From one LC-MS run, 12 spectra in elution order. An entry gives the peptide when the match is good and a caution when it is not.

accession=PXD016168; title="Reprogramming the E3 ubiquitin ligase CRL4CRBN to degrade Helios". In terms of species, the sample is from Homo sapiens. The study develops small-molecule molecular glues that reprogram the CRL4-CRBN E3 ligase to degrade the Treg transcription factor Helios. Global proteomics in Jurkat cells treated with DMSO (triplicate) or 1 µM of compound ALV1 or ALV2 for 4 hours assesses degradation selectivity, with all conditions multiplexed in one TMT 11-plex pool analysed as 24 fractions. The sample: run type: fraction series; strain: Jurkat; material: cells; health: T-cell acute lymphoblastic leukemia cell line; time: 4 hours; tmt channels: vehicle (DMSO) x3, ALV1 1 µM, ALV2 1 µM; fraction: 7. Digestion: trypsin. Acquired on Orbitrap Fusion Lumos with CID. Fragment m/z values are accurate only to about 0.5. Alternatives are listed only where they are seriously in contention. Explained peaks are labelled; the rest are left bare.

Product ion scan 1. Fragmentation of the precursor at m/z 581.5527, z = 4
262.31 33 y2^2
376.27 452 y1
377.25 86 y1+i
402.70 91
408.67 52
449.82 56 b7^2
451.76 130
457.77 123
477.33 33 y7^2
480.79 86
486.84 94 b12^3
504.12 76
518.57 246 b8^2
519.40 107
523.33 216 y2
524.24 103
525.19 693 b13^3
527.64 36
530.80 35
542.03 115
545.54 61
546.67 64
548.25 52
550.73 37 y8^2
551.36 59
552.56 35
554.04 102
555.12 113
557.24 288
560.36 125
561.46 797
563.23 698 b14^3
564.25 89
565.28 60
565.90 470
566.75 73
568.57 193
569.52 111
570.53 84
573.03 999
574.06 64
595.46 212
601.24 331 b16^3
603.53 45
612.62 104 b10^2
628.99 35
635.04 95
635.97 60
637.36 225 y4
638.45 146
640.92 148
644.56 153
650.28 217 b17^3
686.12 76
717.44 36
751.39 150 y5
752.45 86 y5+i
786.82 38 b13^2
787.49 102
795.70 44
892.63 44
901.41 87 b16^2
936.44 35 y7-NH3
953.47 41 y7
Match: [+229.1629]-RAPSSVAHTSM[+15.9949]SDNGGFK[+229.1629]
Confidence: 0.99

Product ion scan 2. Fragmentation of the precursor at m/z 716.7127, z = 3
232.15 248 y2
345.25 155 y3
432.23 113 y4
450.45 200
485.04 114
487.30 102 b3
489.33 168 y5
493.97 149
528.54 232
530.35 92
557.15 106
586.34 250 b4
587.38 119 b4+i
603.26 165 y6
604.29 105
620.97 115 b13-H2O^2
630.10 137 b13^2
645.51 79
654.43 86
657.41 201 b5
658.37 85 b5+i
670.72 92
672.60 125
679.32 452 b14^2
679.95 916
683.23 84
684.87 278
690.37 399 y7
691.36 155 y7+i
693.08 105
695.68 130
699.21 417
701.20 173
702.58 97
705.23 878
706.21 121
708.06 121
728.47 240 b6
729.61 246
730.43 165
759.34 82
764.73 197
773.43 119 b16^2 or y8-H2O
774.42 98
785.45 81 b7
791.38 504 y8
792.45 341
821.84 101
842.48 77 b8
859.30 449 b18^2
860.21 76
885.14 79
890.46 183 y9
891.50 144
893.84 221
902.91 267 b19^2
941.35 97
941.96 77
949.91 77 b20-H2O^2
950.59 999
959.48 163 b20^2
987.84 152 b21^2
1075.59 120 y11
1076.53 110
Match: [+229.1629]-SAVVAAGGGSSGQVTSNGSIGR
Confidence: 0.99

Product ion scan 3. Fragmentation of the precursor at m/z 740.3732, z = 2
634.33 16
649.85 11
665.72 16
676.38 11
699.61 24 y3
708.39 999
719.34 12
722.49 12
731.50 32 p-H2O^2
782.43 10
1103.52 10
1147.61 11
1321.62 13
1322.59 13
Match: [+229.1629]-FQEM[+15.9949]C[+57.0215]YK[+229.1629]
Confidence: 0.90

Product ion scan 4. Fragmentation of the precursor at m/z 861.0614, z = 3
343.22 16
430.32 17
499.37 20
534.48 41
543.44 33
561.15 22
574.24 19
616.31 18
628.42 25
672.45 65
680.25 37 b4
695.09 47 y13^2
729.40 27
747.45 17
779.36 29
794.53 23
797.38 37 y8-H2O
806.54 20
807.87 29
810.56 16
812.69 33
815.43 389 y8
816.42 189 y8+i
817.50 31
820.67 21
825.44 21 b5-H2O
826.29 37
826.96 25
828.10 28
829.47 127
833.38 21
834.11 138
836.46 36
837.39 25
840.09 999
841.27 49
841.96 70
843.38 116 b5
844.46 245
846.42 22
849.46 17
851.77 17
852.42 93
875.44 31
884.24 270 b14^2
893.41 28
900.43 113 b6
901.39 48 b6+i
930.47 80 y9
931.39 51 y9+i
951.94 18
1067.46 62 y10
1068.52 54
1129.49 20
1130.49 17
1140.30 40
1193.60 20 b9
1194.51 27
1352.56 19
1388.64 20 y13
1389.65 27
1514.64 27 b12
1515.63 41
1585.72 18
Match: [+229.1629]-DGM[+15.9949]MYGPPVGTYHDPSAQEAGR
Confidence: 0.50
Alternative assignments: [+229.1629]-DGMM[+15.9949]YGPPVGTYHDPSAQEAGR [0.40]

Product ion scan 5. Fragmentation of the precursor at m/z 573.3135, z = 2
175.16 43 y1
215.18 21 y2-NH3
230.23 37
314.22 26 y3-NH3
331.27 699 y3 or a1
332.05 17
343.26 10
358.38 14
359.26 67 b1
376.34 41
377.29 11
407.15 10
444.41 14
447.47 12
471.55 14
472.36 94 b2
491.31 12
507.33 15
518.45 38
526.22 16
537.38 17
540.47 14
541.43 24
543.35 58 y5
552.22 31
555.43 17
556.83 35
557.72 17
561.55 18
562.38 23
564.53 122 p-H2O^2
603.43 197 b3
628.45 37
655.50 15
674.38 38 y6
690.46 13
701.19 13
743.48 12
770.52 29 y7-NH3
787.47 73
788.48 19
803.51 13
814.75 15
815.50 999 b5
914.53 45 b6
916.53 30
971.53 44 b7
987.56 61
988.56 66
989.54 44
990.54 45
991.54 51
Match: [+229.1629]-ELMPDVGR
Confidence: 0.99

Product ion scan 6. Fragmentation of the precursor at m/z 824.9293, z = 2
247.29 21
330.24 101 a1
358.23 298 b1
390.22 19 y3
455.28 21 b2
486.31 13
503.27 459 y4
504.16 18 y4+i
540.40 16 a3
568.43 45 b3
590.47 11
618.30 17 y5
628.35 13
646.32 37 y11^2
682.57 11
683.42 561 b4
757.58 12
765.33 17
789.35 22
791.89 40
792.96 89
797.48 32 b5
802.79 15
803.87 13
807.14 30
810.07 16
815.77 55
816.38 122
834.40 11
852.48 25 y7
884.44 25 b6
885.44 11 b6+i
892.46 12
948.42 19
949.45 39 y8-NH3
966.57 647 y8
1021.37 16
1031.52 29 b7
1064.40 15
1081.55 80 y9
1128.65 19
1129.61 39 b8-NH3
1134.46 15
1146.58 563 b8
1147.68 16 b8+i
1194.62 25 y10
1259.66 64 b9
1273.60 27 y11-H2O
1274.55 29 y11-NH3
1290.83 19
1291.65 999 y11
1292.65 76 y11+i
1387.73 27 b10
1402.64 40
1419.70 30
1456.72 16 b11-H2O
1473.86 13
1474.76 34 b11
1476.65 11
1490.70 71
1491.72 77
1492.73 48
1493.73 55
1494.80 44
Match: [+229.1629]-QPIDNSFDIQSR
Confidence: 0.99

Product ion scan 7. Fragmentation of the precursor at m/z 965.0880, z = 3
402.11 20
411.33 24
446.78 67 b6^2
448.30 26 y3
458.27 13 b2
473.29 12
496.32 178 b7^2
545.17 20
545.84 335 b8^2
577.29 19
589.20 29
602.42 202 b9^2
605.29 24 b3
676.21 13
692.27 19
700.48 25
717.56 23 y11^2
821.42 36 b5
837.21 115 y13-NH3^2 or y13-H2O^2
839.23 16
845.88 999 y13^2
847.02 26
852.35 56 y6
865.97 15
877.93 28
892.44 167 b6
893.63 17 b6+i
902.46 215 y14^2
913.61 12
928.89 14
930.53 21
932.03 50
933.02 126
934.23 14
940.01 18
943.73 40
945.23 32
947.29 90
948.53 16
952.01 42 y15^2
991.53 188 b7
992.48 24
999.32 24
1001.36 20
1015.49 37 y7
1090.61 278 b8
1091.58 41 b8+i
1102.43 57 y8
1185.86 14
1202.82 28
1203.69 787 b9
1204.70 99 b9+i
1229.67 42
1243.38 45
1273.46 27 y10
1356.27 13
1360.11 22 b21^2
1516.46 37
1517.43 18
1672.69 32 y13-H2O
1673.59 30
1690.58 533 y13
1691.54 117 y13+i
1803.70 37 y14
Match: [+229.1629]-DIM[+15.9949]TDAVVIPC[+57.0215]C[+57.0215]GNSYC[+57.0215]DEC[+57.0215]IR
Confidence: 0.99

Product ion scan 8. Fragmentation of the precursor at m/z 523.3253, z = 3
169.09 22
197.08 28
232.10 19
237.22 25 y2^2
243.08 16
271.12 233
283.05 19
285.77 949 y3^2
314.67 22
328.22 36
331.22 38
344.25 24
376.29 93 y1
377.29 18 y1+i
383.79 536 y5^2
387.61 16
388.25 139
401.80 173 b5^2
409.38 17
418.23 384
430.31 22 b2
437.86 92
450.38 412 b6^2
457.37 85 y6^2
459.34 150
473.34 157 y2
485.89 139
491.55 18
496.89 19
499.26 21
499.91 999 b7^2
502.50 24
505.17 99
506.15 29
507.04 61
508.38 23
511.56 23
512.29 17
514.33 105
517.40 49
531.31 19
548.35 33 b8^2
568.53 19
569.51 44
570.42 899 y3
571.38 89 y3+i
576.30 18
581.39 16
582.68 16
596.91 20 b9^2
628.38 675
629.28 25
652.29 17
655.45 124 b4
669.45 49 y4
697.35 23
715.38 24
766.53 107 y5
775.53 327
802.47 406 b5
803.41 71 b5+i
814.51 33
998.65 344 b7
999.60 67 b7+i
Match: [+229.1629]-SIPQFPVPPK[+229.1629]
Confidence: 0.99

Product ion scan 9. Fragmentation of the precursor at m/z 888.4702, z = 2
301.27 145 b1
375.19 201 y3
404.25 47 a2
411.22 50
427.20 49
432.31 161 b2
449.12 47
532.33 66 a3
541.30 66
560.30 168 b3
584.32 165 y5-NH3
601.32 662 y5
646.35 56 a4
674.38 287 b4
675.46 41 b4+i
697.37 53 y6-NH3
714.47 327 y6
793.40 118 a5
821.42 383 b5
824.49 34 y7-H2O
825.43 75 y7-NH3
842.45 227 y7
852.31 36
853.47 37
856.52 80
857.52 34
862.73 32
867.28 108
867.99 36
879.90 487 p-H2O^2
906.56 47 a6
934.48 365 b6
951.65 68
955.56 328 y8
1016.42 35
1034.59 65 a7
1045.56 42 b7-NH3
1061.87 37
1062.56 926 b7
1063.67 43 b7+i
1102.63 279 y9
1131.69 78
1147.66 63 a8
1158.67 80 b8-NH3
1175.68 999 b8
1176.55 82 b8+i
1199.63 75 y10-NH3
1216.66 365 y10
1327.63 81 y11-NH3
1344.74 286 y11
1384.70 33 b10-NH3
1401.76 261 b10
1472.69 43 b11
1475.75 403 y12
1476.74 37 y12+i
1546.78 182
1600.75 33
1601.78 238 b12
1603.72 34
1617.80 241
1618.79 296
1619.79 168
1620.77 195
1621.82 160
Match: [+229.1629]-AMQNFLQLPEAER
Confidence: 0.99

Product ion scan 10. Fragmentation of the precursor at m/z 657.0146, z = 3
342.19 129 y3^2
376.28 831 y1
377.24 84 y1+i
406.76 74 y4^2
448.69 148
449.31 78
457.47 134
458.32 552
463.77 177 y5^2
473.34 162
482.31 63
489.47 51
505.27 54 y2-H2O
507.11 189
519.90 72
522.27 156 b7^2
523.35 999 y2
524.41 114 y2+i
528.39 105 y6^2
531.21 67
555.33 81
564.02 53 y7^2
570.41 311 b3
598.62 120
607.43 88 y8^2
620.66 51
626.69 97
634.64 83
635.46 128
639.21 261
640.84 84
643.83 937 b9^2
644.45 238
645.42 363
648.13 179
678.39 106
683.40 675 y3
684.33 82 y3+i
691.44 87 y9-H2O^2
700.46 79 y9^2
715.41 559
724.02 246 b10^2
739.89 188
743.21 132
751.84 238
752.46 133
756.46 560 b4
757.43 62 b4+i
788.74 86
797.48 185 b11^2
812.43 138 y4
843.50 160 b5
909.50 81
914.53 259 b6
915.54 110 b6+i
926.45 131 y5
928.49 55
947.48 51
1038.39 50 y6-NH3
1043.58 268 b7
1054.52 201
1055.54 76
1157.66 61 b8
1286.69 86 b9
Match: [+229.1629]-NILWSAENEC[+57.0215]FK[+229.1629]
Confidence: 0.99

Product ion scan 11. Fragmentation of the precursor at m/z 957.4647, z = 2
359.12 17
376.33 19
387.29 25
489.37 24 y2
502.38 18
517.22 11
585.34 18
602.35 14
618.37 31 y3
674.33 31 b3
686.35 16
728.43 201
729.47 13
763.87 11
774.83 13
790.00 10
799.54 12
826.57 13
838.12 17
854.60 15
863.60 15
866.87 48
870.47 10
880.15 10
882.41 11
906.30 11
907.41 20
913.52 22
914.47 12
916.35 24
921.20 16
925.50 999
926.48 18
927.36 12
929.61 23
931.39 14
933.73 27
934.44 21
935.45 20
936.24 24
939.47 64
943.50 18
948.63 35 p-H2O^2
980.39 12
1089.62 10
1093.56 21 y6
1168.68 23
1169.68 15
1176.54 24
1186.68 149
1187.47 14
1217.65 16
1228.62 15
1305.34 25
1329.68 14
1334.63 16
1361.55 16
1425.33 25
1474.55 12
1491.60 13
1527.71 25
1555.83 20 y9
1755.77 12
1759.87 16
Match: [+229.1629]-EWEM[+15.9949]WC[+57.0215]EELK[+229.1629]
Confidence: 0.90

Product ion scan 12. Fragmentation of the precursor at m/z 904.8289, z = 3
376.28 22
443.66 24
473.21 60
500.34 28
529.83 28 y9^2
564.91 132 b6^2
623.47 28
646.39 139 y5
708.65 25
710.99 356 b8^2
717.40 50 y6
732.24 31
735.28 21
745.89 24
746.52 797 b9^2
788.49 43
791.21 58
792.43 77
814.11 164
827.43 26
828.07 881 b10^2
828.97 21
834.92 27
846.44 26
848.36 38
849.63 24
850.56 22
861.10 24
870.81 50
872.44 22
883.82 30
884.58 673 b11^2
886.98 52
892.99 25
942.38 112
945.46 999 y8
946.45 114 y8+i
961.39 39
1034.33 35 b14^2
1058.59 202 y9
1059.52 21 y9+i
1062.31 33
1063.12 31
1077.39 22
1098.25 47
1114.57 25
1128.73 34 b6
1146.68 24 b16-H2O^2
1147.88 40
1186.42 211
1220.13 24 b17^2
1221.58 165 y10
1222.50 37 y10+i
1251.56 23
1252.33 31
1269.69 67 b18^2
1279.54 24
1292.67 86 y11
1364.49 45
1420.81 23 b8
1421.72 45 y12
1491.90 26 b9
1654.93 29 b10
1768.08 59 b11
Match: [+229.1629]-K[+229.1629]VISLEYEAYLPMAENEVR
Confidence: 0.99